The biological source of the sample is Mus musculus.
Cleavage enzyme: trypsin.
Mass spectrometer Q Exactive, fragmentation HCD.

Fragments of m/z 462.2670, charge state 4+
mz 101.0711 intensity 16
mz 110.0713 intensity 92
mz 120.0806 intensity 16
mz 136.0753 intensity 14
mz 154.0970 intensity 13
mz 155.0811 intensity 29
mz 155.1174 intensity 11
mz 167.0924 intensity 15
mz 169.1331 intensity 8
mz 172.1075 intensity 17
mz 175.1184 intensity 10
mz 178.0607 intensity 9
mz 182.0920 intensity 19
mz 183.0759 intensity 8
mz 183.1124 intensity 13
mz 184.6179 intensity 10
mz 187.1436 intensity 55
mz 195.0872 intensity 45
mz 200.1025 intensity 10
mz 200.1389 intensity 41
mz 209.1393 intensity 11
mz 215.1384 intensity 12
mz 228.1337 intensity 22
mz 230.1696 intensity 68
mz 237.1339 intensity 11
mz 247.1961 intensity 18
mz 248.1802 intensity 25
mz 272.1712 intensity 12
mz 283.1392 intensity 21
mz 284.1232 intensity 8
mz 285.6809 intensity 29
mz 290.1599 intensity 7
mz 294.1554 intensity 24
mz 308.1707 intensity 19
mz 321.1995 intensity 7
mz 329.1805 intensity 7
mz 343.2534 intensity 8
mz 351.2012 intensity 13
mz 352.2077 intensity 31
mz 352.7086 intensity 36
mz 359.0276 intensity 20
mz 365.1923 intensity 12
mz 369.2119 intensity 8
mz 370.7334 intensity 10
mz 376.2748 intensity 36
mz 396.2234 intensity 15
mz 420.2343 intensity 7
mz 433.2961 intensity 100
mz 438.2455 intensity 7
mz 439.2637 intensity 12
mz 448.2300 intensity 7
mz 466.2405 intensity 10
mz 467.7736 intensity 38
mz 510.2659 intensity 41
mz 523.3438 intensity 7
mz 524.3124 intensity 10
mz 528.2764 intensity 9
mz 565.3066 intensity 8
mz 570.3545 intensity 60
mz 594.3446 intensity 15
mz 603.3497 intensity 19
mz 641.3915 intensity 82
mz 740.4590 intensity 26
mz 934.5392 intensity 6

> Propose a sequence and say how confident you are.
QATINIGTIGHVAHGK[TMT6plex]
Probability: 99%

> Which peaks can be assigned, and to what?
101.0711 -> a(1), 110.0713 -> immonium H, 167.0924 -> internal GH-CO, 172.1075 -> a(2), 182.0920 -> b(2)-H2O, 183.0759 -> b(2)-NH3, 187.1436 -> internal TI-CO, 195.0872 -> internal GH, 200.1025 -> b(2), 200.1389 -> internal IN-CO, 209.1393 -> internal HV-CO, 215.1384 -> internal TI, 228.1337 -> internal IN, 230.1696 -> whole tag, 237.1339 -> internal HV, 283.1392 -> b(3)-H2O, 284.1232 -> b(3)-NH3, 285.6809 -> y(3)++, 294.1554 -> internal GHV, 308.1707 -> internal IGH, 321.1995 -> y(4)++, 329.1805 -> internal TIN, 365.1923 -> internal GHVA, 370.7334 -> y(5)++, 376.2748 -> y(1), 396.2234 -> b(4)-H2O, 433.2961 -> y(2), 439.2637 -> y(6)++, 467.7736 -> y(7)++, 510.2659 -> b(5)-H2O, 524.3124 -> y(8)++, 528.2764 -> b(5), 570.3545 -> y(3), 594.3446 -> y(10)-H2O++, 603.3497 -> y(10)++, 641.3915 -> y(4), 740.4590 -> y(5), 934.5392 -> y(7)

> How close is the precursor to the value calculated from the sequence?
Against the calculated m/z of 462.2679, the error is -1.9 ppm.

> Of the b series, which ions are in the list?
b2 and b5.

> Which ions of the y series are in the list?
y1, y2, y3, y4, y5, y6, y7, y8 and y10.

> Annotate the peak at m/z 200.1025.
It is b(2) at m/z 200.1025: the first 2 residues (QA), charge 1+.